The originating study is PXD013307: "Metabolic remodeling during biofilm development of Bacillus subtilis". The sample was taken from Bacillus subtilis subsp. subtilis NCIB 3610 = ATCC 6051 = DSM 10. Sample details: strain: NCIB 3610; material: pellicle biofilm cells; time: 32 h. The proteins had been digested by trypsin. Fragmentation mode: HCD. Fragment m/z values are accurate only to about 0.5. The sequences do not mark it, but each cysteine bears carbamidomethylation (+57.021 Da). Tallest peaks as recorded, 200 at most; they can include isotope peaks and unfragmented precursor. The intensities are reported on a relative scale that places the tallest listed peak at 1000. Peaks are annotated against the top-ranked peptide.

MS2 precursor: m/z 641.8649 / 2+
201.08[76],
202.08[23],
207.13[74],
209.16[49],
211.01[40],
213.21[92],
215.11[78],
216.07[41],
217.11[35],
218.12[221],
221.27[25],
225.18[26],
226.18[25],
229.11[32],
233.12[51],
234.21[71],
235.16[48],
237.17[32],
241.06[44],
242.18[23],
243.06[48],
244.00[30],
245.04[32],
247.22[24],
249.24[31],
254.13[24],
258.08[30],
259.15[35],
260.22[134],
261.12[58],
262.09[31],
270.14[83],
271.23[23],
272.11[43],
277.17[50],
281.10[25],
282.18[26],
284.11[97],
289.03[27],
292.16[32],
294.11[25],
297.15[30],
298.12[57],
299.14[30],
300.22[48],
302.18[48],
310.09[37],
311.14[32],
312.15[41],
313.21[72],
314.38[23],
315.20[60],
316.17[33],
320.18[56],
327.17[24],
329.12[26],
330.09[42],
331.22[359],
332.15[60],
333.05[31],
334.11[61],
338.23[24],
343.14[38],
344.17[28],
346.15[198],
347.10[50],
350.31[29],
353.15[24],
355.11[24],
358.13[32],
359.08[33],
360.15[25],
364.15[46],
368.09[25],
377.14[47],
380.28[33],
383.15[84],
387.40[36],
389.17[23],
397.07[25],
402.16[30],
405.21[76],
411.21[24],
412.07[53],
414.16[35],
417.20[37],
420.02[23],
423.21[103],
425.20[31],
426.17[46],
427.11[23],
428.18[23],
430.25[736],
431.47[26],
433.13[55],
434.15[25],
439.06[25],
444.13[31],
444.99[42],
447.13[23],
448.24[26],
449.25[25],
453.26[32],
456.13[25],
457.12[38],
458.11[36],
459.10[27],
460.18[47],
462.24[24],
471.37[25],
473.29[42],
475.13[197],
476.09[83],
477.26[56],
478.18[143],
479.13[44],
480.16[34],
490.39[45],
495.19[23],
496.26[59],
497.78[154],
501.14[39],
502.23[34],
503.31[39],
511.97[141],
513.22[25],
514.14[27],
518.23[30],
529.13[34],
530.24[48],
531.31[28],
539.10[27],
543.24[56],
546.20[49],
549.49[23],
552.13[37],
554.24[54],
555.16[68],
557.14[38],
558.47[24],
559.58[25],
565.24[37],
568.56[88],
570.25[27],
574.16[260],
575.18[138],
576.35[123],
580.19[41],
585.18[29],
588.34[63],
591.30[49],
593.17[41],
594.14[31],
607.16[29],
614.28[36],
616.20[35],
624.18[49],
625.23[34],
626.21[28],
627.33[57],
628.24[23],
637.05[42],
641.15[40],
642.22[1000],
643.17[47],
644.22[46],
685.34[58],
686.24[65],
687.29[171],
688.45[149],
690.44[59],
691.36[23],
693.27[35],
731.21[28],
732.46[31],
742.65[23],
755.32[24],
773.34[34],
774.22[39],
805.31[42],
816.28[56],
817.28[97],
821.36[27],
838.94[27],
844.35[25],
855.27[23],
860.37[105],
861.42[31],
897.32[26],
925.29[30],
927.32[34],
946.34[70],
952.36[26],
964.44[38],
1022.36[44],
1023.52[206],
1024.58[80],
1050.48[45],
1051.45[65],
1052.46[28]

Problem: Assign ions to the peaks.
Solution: 234.21 -> y2, 331.22 -> y3, 478.18 -> y4, 860.37 -> y8, 1023.52 -> y9, 260.22 -> b2, 423.21 -> b3, 313.21 -> y3-H2O, 405.21 -> b3-H2O, 479.13 -> y4 M+1, 861.42 -> y8 M+1, 1024.58 -> y9 M+1

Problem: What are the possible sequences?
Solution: MKYGIVLFPSK, probability 0.99

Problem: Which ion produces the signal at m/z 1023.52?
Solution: The identity of the m/z 1023.52 peak is y9: the last 9 residues (YGIVLFPSK), charge 1+.